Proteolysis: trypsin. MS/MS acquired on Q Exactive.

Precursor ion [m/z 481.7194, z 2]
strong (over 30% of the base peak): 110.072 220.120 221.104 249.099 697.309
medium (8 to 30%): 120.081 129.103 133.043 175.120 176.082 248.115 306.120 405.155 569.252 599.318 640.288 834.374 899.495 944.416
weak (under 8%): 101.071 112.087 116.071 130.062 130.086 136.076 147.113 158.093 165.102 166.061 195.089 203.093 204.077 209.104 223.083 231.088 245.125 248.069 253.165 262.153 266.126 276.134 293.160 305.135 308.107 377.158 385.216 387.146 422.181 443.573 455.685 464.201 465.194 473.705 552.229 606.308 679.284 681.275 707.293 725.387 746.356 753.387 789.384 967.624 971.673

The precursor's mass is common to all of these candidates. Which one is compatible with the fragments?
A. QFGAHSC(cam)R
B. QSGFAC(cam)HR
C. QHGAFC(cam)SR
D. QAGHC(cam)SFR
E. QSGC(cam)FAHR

Candidate C: QHGAFC(cam)SR. b and y ions with a match: 4 for A, 2 for B, 8 for C, 3 for D and 2 for E.

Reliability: 0.99
Labelled peaks: a1 = 101.071, Imm-H = 110.072, Imm-R-17 = 112.087, Imm-F = 120.081, Imm-C(cam) = 133.043, y1-17 = 158.093, y1 = 175.120, internal HG = 195.089, y2-17 = 245.125, internal C(cam)S = 248.069, b2-18 = 248.115, b2-17 = 249.099, y2 = 262.153, b2 = 266.126, internal GAF = 276.134, b3-18 = 305.135, b3-17 = 306.120, internal FC(cam) = 308.107, b4-17 = 377.158, y3-17 = 405.155, y3 = 422.181, y4-17 = 552.229, y4 = 569.252, y5 = 640.288, y6 = 697.309, y7 = 834.374